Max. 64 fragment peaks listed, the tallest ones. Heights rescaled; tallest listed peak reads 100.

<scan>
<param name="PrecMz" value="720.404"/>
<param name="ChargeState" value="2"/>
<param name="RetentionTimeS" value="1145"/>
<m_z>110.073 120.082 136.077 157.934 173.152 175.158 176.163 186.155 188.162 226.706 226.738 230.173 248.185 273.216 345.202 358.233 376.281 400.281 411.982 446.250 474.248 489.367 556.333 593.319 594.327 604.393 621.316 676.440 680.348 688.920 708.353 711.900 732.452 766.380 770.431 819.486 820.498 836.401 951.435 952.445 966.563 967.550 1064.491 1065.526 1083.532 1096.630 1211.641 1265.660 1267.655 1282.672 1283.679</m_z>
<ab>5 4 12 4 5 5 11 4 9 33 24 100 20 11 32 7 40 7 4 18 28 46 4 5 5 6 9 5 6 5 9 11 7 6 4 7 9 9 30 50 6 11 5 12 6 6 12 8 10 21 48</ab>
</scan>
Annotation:
y1 +K[+229.1629]: 376.281
y2 +I: 489.367
y3 +D: 604.393
y5 +GA: 732.452
y6 +S: 819.486
y7 +F: 966.563
b1 +[+229.1629]-D: 345.202
b2 +E: 474.248
b3 +F: 621.316
b4 +S: 708.353
b6 +GA: 836.401
b7 +D: 951.435
a2: 446.250
a3: 593.319
a4: 680.348
prec-NH3++: 711.900
immonium F: 120.082
intact tag: 230.173
Candidate peptides:
- [+229.1629]-DEFSGADIK[+229.1629] (0.99)
Elemental formula: C58[13C]8H104N12[15N]2O21 | Explained intensity: 49% | Backbone bonds with an ion: 7 of 8 | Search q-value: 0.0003 | Stretches of unproven order: G5-A6

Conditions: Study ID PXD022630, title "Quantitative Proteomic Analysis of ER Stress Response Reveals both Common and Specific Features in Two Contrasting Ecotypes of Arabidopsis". This sample is of Arabidopsis thaliana origin. Sample details: material: whole seedlings. Enzyme: trypsin. The measurements used Q Exactive as the mass spectrometer and HCD for fragmentation.